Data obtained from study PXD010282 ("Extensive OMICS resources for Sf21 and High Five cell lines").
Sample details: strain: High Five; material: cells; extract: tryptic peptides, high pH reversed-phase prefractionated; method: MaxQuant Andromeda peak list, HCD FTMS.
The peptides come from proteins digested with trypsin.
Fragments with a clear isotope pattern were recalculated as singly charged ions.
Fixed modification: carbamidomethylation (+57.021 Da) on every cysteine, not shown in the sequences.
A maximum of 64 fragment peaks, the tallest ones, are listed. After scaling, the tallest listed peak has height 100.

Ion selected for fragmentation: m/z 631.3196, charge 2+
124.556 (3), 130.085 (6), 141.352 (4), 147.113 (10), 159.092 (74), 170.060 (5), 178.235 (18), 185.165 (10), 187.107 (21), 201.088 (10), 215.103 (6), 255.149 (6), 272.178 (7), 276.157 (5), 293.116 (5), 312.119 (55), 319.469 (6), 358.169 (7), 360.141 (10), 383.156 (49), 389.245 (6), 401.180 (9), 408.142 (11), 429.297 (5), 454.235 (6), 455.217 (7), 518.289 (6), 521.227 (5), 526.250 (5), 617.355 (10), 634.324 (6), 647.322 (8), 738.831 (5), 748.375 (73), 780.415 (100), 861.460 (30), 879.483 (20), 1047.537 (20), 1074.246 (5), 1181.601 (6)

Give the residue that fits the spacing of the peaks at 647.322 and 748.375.
Observed difference: 101.053. Matching residue: threonine (T). Residue mass: 101.048.

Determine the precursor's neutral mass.
Neutral mass: 1260.625 Da; formula: (m/z − 1.00728) × 2.

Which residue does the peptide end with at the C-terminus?
Lysine [K].

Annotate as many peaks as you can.
ion	m/z
y1	147.113
y3	389.245
y4	518.289
y5	647.322
y6	748.375
y7	861.460
b3	401.180
y1-NH3	130.085
int(TEE)	360.141

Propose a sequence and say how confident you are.
1) (ac)-MNLLTEEEIK: 99%

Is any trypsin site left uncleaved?
No site was missed.

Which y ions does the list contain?
y1, y3, y4, y5, y6 and y7.

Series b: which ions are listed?
b3.

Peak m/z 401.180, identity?
For m/z 401.180, the assignment is b3: the first 3 residues (MNL), charge 1+.